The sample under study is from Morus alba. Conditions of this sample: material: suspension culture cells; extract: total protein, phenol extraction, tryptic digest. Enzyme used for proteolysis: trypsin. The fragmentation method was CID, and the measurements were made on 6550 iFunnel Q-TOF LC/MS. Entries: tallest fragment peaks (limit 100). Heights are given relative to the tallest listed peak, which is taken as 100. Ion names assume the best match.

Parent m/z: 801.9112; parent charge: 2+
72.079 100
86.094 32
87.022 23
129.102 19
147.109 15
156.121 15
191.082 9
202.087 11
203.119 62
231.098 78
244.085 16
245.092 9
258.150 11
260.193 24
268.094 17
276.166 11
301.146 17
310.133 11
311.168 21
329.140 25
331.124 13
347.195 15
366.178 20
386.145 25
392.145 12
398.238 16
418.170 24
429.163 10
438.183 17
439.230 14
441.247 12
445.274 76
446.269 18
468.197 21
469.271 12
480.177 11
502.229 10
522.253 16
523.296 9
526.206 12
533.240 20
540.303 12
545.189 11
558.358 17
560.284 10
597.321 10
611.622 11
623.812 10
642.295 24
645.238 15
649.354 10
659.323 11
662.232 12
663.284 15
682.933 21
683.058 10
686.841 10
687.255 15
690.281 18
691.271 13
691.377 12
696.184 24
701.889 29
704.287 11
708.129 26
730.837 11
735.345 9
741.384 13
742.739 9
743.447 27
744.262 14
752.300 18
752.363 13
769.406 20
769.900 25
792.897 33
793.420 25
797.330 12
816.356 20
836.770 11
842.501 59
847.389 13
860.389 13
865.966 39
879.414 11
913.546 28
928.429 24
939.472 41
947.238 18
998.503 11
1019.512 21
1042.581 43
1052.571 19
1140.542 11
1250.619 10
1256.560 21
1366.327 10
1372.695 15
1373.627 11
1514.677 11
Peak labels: 147.109 = y1 | 260.193 = y2 | 445.274 = y4 | 558.358 = y5 | 743.447 = y7 | 842.501 = y8 | 913.546 = y9 | 1042.581 = y10 | 1372.695 = y13 | 686.841 = y13^2+ | 752.363 = y14^2+ | 690.281 = b6 | 860.389 = b8 | 129.102 = y1-H2O | 1140.542 = b11-H2O | 203.119 = a2 | 792.897 = precursor-H2O^2+ | 331.124 = internal-SNE | 398.238 = internal-VNAI | 72.079 = imm. V | 86.094 = imm. L/I
Hits:
1) VMSNEEAVNAIGQIK: 0.99
PTMs: none; Formula: C67H115N19O24S; Matched intensity: 33%; Cleavages seen: 10 of 14; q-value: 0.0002; From protein: protein-serine/threonine phosphatase (L484_009608, W9SHZ4)